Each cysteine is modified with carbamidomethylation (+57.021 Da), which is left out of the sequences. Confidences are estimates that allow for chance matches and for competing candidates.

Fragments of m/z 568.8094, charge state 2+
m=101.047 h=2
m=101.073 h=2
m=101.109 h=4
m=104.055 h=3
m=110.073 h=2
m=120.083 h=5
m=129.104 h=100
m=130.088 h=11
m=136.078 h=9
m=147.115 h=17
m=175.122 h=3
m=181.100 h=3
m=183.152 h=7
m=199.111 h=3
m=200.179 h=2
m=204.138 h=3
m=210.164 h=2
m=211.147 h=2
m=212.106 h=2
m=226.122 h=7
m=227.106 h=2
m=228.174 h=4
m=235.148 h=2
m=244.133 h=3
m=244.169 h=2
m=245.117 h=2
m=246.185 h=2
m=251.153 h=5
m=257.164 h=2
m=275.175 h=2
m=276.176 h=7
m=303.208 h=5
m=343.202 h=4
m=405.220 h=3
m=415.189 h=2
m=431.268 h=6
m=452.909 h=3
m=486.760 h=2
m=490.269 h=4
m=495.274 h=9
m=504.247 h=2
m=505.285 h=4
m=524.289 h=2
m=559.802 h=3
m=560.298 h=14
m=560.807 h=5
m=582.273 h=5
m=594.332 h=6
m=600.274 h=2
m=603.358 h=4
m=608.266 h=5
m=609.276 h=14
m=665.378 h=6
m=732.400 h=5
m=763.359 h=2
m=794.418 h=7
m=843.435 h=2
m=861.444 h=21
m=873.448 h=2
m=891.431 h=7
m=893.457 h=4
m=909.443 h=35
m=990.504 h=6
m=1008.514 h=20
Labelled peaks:
- y1-H2O, 129.10
- y9, 909.44
- y10, 1008.51
- y1, 147.12
- p-NH3++, 560.30
- y1-NH3, 130.09
- imm. Y, 136.08
- y8, 794.42
- b9, 891.43
- y6, 594.33
- y5, 431.27
- b10, 990.50
- y3, 303.21
- b2, 228.17
- b3, 343.20
- a1, 101.11
- p-H2O++, 559.80
- y2, 246.19
- internal VDEA, 415.19
- a2, 200.18
- b2-NH3, 211.15
- b2-H2O, 210.16
Best match: KVDEAYGAGVK
Certainty: confident, 99%
Next best: n/a
Calculated mass: 1135.5873 Da; Share of listed intensity explained: 60%; Cleavages seen: 8 of 10; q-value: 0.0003; Protein match: Phosphoglycerate kinase (pgk, A0A1D2KJJ8); Residues the ladder does not order: E4-A5, G7-A8

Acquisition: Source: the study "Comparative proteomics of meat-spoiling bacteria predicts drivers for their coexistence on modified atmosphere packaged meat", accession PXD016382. The sample was digested using trypsin. These are HCD spectra acquired on Q Exactive HF-X.